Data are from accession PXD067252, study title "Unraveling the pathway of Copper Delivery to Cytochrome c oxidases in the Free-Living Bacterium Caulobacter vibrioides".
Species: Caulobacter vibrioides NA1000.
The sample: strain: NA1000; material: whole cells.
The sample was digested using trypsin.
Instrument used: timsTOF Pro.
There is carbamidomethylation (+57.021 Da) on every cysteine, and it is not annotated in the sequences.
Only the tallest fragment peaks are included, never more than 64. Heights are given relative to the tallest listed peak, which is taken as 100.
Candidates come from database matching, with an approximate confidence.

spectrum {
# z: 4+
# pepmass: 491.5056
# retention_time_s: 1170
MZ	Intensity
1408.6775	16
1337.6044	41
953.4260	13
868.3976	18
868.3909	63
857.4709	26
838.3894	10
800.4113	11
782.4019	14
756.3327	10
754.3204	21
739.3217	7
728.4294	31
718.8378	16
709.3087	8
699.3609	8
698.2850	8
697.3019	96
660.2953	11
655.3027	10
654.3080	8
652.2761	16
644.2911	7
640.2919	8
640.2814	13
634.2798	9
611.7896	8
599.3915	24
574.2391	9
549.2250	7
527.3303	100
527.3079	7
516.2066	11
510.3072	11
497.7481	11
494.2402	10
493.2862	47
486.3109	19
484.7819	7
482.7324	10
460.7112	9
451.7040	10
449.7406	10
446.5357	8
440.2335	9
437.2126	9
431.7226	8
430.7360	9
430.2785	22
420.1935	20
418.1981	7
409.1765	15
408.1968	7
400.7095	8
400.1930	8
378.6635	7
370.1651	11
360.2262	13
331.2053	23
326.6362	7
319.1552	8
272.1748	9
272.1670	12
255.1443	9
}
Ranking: {"DERDKEKPSDHVPVVGR": "90%"}
Chemical formula: C82H135N27O29; Matched intensity: 26%; Measured neutral mass: 1961.993 Da
Annotation: 331.2053: y3, 430.2785: y4, 527.3303: y5, 516.2066: b4, 644.2911: b5, 1337.6044: b11, 446.5357: b11+++, 718.8378: b12++, 510.3072: y5-NH3, 430.7360: y8-H2O++, 378.6635: b6-NH3++, 660.2953: b11-H2O++